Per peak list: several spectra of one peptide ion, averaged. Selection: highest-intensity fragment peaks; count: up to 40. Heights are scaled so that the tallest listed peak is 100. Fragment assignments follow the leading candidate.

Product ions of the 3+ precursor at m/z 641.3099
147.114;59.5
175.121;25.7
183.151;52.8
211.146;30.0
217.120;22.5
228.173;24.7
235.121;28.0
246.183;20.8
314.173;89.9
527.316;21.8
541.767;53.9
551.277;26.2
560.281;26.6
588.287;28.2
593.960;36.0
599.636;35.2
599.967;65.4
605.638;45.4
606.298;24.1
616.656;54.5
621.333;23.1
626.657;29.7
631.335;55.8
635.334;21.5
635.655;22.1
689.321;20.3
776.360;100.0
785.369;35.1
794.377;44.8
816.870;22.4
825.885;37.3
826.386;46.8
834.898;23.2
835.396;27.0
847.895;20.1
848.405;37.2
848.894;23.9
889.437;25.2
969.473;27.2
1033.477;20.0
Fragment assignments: {"y1 +R": 175.121, "y4 +EQQ": 560.281, "y5 +E": 689.321, "y7 +LS": 889.437, "b4": 551.277, "b6 +PQ": 776.360, "b9 +GEA": 1033.477, "precursor-NH3^3": 635.655}
Hits:
1. WHNIPQGEALSEEQQR (confidence 90%)
PTMs: none; Bond coverage: 6 of 15

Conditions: The biological material was derived from Escherichia coli. Fragmentation = HCD.